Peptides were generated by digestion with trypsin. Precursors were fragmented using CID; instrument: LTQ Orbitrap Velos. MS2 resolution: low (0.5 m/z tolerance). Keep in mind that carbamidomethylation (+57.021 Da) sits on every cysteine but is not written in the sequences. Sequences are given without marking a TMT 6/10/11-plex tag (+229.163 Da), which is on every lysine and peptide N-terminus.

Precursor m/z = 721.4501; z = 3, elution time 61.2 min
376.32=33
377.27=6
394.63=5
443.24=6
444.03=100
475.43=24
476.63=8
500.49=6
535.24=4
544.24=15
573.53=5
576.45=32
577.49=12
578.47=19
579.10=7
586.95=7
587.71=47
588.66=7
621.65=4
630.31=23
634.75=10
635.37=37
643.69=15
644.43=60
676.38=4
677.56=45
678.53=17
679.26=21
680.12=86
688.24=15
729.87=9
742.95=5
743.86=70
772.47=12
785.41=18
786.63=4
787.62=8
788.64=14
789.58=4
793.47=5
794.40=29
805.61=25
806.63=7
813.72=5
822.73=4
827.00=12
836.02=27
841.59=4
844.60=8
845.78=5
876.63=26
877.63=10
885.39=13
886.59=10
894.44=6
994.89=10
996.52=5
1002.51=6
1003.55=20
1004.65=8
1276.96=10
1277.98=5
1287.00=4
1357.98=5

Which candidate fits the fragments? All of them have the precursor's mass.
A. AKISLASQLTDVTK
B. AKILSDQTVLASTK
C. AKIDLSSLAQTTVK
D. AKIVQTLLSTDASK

Candidate C.

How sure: high, 99%
Fragment matches: y1+ at 376.32; y2+ at 475.43; y3+ at 576.45; y4+ at 677.56; y5+ at 805.61; y6+ at 876.63; y10+ at 1276.96; b4++ at 444.03; b5++ at 500.49; b6++ at 544.24; b7++ at 587.71; b8+ at 1287.00; b9+ at 1357.98; b10++ at 743.86; b11++ at 794.40; b12++ at 844.60; y5-H2O+ at 787.62; y5-NH3+ at 788.64; y9-H2O++ at 573.53; b7-H2O++ at 578.47; y1+ iso1 at 377.27; y2+ iso1 at 476.63; y3+ iso1 at 577.49; y4+ iso1 at 678.53; y5-NH3+ iso1 at 789.58; y5+ iso1 at 806.63; y6+ iso1 at 877.63; y10+ iso1 at 1277.98